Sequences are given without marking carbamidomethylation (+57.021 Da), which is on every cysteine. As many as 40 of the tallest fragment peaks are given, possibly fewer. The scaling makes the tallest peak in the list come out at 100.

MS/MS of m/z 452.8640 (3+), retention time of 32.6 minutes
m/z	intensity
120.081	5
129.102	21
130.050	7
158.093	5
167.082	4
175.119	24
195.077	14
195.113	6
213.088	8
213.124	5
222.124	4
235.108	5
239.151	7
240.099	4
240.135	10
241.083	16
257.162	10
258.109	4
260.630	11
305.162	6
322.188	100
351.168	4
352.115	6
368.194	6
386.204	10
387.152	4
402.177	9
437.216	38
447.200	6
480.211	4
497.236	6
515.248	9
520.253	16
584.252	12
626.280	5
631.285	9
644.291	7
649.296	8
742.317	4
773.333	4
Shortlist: {"KQEEEEM[+15.9949]DFR": "99%"}
Formula: C55H85N15O23S
Explained intensity: 68%
Bond coverage: 8 of 9
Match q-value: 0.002
From protein: RAC-alpha serine/threonine-protein kinase (AKT1, P31749)
Precursor neutral mass: 1355.570 Da
Residues the ladder does not order: K1-Q2
Peak labels: 120.081 b2-H2O^2; 158.093 y1-NH3; 175.119 y1; 239.151 b2-H2O; 240.099 int QE-H2O; 240.135 b2-NH3; 257.162 b2; 258.109 int QE; 305.162 y2-NH3; 322.188 y2; 368.194 b3-H2O; 386.204 b3; 387.152 int QEE; 437.216 y3; 497.236 b4-H2O; 515.248 b4; 520.253 y4-CH4SO; 584.252 y4; 626.280 b5-H2O; 644.291 b5; 649.296 y5-CH4SO; 773.333 b6

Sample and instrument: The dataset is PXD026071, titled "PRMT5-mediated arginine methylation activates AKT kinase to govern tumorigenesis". Organism of origin: Homo sapiens. The study asks whether arginine methylation directly regulates AKT kinase activity and identifies PRMT5-mediated symmetric dimethylation of AKT1 at R391. For mass spectrometry, HA-AKT1 was expressed in HEK293T cells, immunoprecipitated, gel-purified and digested to map the methylation site. Conditions of this sample: strain: HEK293T; material: cells; genotype: HA-AKT1 overexpression; time: 48 h post transfection; extract: HA immunoprecipitation, AKT1 gel band. Cleavage enzyme: trypsin. Run on Orbitrap Fusion Lumos, fragmented with HCD.